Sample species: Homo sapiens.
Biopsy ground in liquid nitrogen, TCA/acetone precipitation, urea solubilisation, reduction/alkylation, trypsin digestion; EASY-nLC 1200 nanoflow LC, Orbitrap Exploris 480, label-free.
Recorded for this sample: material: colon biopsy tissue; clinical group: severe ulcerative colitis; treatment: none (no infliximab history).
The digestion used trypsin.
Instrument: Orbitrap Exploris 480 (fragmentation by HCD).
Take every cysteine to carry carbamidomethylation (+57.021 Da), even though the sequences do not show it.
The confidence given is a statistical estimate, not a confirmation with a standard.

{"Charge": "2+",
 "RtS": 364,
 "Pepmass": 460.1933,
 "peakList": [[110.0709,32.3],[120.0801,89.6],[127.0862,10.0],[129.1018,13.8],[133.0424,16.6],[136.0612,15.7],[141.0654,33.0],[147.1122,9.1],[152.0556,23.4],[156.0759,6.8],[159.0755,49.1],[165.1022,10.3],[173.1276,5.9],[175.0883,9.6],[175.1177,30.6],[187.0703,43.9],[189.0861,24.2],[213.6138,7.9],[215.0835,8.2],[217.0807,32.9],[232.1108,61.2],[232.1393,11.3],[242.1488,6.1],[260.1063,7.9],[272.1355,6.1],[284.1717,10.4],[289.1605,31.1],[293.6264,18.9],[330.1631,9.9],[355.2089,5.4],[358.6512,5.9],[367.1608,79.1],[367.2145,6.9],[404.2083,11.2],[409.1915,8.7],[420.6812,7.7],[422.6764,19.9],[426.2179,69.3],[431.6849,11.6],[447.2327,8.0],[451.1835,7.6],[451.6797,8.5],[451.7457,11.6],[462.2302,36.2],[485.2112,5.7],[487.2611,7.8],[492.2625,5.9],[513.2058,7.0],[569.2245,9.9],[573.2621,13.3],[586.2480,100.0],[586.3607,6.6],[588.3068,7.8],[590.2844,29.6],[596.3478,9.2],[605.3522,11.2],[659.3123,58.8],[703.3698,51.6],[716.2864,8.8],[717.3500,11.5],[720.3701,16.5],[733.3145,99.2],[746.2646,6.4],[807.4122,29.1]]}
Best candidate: GEFCHNR (confidence 99%)
Modified residues: only the fixed ones | Calculated monoisotopic mass: 918.3766 Da | Explained intensity: 52% | Protein's organism: Homo sapiens | Observed mass: 918.372 Da | Termini: one end was not made by the enzyme | Order taken from the database: none
Annotation: 175.12: y1 +R; 289.16: y2 +N; 426.22: y3 +H; 586.25: y4 +C; 293.63: y4²⁺; 733.31: y5 +F; 367.16: y5²⁺; 431.68: y6²⁺ +E; 187.07: b2 +GE; 272.14: y2-NH3; 409.19: y3-NH3; 569.22: y4-NH3; 716.29: y5-NH3; 358.65: y5-NH3²⁺; 422.68: y6-H2O²⁺; 159.08: a2; 451.18: prec-H2O²⁺; 451.68: prec-NH3²⁺; 110.07: immonium H; 120.08: immonium F; 133.04: immonium C(cam)